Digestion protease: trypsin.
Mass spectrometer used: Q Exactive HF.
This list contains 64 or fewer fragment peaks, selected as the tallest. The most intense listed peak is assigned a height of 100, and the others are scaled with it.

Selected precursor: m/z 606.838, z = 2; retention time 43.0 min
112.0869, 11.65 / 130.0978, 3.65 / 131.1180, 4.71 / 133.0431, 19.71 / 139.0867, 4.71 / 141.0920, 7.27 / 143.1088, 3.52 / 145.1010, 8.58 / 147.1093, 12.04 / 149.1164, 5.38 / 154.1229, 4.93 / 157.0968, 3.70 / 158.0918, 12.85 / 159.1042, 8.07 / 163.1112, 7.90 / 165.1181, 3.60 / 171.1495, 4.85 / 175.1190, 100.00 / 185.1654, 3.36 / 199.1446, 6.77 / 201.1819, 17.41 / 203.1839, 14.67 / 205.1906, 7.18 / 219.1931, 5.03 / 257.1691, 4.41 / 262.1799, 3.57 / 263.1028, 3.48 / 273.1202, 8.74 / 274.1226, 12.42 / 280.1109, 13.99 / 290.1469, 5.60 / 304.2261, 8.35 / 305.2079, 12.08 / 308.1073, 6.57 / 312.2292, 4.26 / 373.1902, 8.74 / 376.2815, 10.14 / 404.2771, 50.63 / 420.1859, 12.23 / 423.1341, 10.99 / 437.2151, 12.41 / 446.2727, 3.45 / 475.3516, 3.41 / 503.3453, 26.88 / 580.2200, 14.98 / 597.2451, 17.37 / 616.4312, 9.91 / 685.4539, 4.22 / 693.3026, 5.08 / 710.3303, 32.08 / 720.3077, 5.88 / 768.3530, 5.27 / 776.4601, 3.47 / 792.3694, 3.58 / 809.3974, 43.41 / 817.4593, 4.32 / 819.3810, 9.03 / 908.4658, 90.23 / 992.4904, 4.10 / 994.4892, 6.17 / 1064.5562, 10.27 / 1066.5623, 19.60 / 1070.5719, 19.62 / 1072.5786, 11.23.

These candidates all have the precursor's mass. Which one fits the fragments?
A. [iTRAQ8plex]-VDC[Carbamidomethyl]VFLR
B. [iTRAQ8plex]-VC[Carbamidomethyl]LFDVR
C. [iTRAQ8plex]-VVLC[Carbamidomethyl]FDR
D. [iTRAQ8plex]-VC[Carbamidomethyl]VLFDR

Final answer: C, [iTRAQ8plex]-VVLC[Carbamidomethyl]FDR. b and y ions matched in the spectrum: 3 for A, 3 for B, 10 for C and 6 for D.

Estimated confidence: 0.99
Ion assignments: {"112.09": "imm R-NH3", "133.04": "imm C(cam)", "158.09": "y1-NH3", "175.12": "y1", "263.10": "int FD", "273.12": "y2-NH3", "274.12": "int LC[Carbamidomethyl]", "280.11": "int C[Carbamidomethyl]F-CO", "290.15": "y2", "308.11": "int C[Carbamidomethyl]F", "373.19": "int VLC[Carbamidomethyl]", "376.28": "a1", "404.28": "b1", "420.19": "y3-NH3", "423.13": "int C[Carbamidomethyl]FD", "437.22": "y3", "475.35": "a2", "503.35": "b2", "580.22": "y4-NH3", "597.25": "y4", "616.43": "b3", "693.30": "y5-NH3", "710.33": "y5", "776.46": "b4", "792.37": "y6-NH3", "809.40": "y6"}